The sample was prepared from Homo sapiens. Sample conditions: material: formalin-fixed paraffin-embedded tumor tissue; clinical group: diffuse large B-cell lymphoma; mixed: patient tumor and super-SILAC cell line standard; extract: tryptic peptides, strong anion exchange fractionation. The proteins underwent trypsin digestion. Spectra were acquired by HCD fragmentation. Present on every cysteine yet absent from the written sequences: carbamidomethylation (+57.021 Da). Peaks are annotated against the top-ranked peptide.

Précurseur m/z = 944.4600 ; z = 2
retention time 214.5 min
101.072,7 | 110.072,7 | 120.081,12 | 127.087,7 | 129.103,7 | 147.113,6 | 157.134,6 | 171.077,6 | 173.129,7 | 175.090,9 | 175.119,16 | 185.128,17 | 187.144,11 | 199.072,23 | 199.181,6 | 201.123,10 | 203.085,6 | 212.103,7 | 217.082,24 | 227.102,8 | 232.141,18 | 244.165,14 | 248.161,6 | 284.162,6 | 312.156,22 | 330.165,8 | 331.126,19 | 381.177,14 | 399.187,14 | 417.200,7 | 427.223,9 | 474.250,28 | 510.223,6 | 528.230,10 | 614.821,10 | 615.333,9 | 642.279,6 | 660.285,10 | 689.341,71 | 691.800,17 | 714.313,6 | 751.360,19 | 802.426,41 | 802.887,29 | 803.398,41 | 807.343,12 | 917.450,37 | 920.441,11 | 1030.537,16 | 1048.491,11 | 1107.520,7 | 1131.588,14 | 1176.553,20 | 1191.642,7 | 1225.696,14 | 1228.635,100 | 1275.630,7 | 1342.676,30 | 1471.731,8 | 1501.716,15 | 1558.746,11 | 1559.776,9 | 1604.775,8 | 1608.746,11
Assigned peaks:
175.119	y1+ +R
232.141	y2+ +G
689.341	y6+
802.426	y7+ +L
917.450	y8+ +D
1030.537	y9+ +L
1131.588	y10+ +T
1228.635	y11+ +P
614.821	y11++
1342.676	y12+ +N
1471.731	y13+ +E
1558.746	y14+ +S
217.082	b2+ +ES
330.165	b3+ +I
417.200	b4+ +S
660.285	b6+ +EN
199.072	b2-H2O+
312.156	b3-H2O+
399.187	b4-H2O+
528.230	b5-H2O+
642.279	b6-H2O+
173.129	internal-SI-CO
201.123	internal-SI
212.103	internal-NP
331.126	internal-SEN
427.223	internal-PTLD
First choice: ESISENPTLDLPCSIGR [99%]
Elemental formula: C78H130N22O30S | Monoisotopic mass: 1886.9044 Da | Share of listed intensity explained: 55% | Backbone bonds with an ion: 12 of 16 | Protein: Metal-response element-binding transcription factor 2 (MTF2, Q9Y483) | Organism: Homo sapiens